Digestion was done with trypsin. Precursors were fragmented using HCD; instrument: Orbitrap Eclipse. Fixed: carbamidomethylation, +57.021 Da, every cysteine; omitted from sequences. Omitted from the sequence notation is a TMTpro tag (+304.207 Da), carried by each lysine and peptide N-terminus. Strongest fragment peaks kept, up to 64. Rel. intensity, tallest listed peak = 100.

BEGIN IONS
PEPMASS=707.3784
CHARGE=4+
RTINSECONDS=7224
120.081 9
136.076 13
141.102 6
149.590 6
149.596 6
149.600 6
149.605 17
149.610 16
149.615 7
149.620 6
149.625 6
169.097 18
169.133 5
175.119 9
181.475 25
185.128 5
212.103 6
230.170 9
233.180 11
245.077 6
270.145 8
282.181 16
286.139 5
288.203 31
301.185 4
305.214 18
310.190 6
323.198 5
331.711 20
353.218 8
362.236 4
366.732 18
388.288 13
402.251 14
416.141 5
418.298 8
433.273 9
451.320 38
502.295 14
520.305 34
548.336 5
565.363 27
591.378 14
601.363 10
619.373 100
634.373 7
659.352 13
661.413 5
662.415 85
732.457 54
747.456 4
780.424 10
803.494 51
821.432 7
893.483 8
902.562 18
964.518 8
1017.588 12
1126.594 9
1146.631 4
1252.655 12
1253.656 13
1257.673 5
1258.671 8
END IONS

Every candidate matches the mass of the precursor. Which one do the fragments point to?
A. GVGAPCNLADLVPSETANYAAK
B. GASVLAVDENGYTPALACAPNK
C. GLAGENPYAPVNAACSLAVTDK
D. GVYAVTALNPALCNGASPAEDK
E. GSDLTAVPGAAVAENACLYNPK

B, that is, GASVLAVDENGYTPALACAPNK.

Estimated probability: 99%
Identified fragments: 451.320 (y1 +K); 565.363 (y2 +N); 662.415 (y3 +P); 331.711 (y3(2+)); 893.483 (y5 +CA); 964.518 (y6 +A); 362.236 (b1 +G); 433.273 (b2 +A); 520.305 (b3 +S); 619.373 (b4 +V); 732.457 (b5 +L); 803.494 (b6 +A); 902.562 (b7 +V); 1017.588 (b8 +D); 1146.631 (b9 +E); 548.336 (y2-17); 323.198 (y3-17(2+)); 502.295 (b3-18); 601.363 (b4-18); 591.378 (a4); 141.102 (PA-28 internal); 169.097 (PA internal); 185.128 (LA internal); 212.103 (PN internal); 245.077 (DE internal); 270.145 (TPA internal); 282.181 (PAL internal); 286.139 (AVD internal); 353.218 (PALA internal); 416.141 (DENG internal); 136.076 (Imm-Y); 305.214 (cleaved tag)